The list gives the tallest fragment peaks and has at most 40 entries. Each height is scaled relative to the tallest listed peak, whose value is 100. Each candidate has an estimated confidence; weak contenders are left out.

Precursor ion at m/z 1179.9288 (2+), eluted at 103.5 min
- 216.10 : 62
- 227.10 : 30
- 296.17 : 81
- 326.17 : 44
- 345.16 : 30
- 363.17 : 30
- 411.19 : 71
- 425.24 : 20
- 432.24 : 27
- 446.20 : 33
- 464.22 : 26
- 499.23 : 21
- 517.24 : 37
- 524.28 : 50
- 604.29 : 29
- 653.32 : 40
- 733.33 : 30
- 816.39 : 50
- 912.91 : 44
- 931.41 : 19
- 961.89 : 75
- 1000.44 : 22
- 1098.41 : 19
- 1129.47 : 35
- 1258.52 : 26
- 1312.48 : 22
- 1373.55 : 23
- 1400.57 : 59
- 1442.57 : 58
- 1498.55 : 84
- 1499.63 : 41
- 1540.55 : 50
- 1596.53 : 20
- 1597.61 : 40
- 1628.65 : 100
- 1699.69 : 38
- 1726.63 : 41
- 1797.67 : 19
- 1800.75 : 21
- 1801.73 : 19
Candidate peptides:
- NTFTAWS(ph)DEES(ph)DYEIDDR(+6), 0.99
PTMs: phosphorylation on S7, phosphorylation on S11 and a heavy SILAC label on R18
Precursor error: +3.6 ppm
Bonds covered: 10 of 17
Protein match: La-related protein 1 (LARP1, Q6PKG0)
Residues: 621-638
Order not fixed by the main ion series: N1-T2, A5-E10, D17-R18
Annotated peaks: y2 at 296.17 | y3 at 411.19 | b2 at 216.10 | y12-H3PO4 at 1540.55 | y6 at 816.39 | y4 at 524.28 | y13-H3PO4 at 1726.63 | y5 at 653.32 | b5-H2O at 517.24 | y9-H3PO4 at 1129.47 | b4-H2O at 446.20 | b3-H2O at 345.16 | b3 at 363.17 | b4 at 464.22 | y10-H3PO4 at 1258.52 | y11-H3PO4 at 1373.55 | y8-H3PO4 at 1000.44 | y7 at 931.41 | y14-H3PO4 at 1797.67 | y8 at 1098.41

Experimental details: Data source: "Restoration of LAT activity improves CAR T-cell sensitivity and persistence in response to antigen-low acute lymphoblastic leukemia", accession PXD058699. The analysed material came from Homo sapiens. The sample: strain: Jurkat (CD22BBz CAR clone) co-incubated with NALM6; material: cells; time: 15 min co-incubation; extract: phosphopeptides (TiO2 and Fe-NTA enrichment); fraction: high pH fraction 11. Enzyme: trypsin. Acquisition: HCD on Q Exactive HF-X.